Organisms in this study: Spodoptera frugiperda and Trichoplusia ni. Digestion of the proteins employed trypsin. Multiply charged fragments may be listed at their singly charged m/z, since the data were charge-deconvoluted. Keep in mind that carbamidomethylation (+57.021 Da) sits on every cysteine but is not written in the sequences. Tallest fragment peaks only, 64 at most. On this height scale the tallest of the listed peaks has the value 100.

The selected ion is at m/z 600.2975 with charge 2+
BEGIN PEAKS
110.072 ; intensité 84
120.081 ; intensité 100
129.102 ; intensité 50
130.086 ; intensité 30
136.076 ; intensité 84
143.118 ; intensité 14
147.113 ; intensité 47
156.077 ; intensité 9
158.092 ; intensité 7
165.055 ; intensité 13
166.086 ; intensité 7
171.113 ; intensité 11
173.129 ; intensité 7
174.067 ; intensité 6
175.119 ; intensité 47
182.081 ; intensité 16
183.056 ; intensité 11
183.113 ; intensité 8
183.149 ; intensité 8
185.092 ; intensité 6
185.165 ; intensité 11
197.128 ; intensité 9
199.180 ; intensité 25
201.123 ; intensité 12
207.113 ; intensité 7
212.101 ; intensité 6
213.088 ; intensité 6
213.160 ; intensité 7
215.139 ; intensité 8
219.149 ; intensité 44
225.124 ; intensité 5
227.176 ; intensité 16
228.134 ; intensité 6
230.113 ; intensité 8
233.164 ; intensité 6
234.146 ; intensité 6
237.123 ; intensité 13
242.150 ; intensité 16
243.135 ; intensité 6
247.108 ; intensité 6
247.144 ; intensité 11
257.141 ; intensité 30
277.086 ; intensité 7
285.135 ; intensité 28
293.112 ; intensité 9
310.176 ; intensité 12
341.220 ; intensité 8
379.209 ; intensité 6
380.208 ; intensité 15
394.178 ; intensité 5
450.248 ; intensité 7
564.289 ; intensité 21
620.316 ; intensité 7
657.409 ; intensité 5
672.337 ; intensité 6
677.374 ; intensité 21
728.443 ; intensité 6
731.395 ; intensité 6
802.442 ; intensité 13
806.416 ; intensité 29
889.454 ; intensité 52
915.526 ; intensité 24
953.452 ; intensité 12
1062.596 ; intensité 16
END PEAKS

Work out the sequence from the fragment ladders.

For the precursor at m/z 600.2975 in charge state 2+, the neutral mass is 1198.580 Da.

y ladder, starting at 19.018 for water plus a proton, read from the C-terminus:
y1 175.119: +156.101 = R
y3 379.209: +204.090 = possibly F + G (order not shown)
y4 450.248: +71.039 = A
y5 564.289: +114.041 = N
y6 677.374: +113.085 = L/I
y7 806.416: +129.042 = E
y8 953.452: +147.036 = M(+15.99)
The whole peptide (MH+) lies 246.14 above the last y ion, matching possibly F + V (order not shown)

b series read N-terminus first; origin at a proton (1.007):
b2 247.144: +246.137 = possibly F + V (order not shown)
b3 394.178: +147.034 = M(+15.99)

These singly charged ions give only part of the sequence: <gap 246.137>M[+15.9949]ELNA<gap 204.090>R. L stands for leucine or isoleucine, which have the same mass.

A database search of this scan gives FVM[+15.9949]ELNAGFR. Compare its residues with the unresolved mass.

FV weighs 246.137, for the gap of 246.137.
GF weighs 204.090, for the gap of 204.090.
Calculated mass 1198.580 Da; observed 1198.580 Da.

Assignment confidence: 0.99
Peak labels: 120.081 imm. F | 158.092 y1-NH3 | 175.119 y1 | 219.149 a2 | 247.144 b2 | 379.209 y3 | 394.178 b3 | 450.248 y4 | 564.289 y5 | 677.374 y6 | 806.416 y7 | 889.454 y8-CH4SO | 953.452 y8